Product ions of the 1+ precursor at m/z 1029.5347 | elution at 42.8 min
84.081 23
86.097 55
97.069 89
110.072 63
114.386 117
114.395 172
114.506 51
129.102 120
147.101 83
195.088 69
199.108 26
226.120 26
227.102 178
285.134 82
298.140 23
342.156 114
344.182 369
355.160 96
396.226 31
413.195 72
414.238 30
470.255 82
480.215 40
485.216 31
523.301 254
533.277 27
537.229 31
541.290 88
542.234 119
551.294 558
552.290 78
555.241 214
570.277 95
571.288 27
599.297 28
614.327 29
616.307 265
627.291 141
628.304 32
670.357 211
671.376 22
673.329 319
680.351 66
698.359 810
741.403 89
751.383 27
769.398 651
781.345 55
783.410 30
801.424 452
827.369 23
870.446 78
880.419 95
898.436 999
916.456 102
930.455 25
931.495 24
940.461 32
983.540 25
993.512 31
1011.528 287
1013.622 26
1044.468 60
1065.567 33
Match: VEKGHFAEL (prob. 0.99)
Monoisotopic mass: 1028.5291 Da | Precursor error: -1.6 ppm | Share of listed intensity explained: 65% | Species: Homo sapiens | Stretches of unproven order: none
Fragment annotation:
616.31	y5+
673.33	y6+
801.42	y7+
930.46	y8+
414.24	b4+
551.29	b5+
698.36	b6+
769.40	b7+
898.44	b8+
783.41	y7-H2O+
396.23	b4-H2O+
533.28	b5-H2O+
680.35	b6-H2O+
751.38	b7-H2O+
880.42	b8-H2O+
523.30	a5+
741.40	a7+
870.45	a8+
1011.53	parent-H2O+
195.09	GH internal
285.13	HF internal
342.16	GHF internal
413.20	GHFA internal
485.22	HFAE internal
84.08	imm. K-NH3
86.10	imm. L/I
110.07	imm. H

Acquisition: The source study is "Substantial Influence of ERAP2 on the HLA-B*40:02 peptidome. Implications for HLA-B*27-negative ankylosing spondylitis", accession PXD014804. Sample species: Homo sapiens. Sample conditions: strain: HMy2.C1R transfected with HLA-B*40:02; material: B lymphoblastoid cells; extract: HLA class I-bound peptides (W6/32 immunoaffinity, acid elution). No protease was used to prepare these peptides. Recorded with HCD fragmentation (instrument: Q Exactive).